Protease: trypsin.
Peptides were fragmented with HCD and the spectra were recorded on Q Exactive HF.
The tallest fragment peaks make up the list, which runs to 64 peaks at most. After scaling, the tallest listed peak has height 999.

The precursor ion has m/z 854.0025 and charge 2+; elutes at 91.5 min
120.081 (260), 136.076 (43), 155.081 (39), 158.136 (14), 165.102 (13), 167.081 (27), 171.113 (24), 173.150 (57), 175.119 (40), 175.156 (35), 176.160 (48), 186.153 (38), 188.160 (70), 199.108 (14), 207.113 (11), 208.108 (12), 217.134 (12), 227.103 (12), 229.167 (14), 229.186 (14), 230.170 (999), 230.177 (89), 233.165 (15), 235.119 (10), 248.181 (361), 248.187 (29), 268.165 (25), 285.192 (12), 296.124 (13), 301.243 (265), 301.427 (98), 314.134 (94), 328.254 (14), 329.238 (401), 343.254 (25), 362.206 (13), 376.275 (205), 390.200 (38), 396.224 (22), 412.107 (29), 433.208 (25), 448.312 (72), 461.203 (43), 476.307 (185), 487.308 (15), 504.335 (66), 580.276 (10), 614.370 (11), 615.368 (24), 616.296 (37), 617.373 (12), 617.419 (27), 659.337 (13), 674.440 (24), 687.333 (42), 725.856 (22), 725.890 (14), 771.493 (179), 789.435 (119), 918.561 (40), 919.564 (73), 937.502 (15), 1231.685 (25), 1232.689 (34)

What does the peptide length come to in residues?
Residues: 11.

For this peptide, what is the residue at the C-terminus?
K, lysine.

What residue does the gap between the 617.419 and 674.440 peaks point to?
Subtraction gives 57.021, which matches the residue mass of glycine (G) (57.021).

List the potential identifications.
[TMT6plex]-VFPTDFPGLQK[TMT6plex]
Confidence: 99%

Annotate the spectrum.
- tag ion, 230.170
- b1+, 329.238
- a1+, 301.243
- F immonium, 120.081
- y1+, 376.275
- b2+, 476.307
- y5+, 771.493
- b5+, 789.435
- int(PTD), 314.134
- a2+, 448.312
- y2+, 504.335
- int(FPTD), 461.203
- y6+, 918.561
- int(PG), 155.081
- y9+ isotope, 1232.689
- y3+, 617.419
- y9+, 1231.685
- int(PGL), 268.165
- y4+, 674.440
- int(GL), 171.113
- int(PGLQ), 396.224
- y2-NH3+, 487.308
- int(PT), 199.108
- int(PTD-H2O), 296.124

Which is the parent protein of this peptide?
Adhesion G protein-coupled receptor B3 (Adgrb3, Q80ZF8), residues 133 to 143.

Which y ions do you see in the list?
y1, y2, y3, y4, y5, y6 and y9.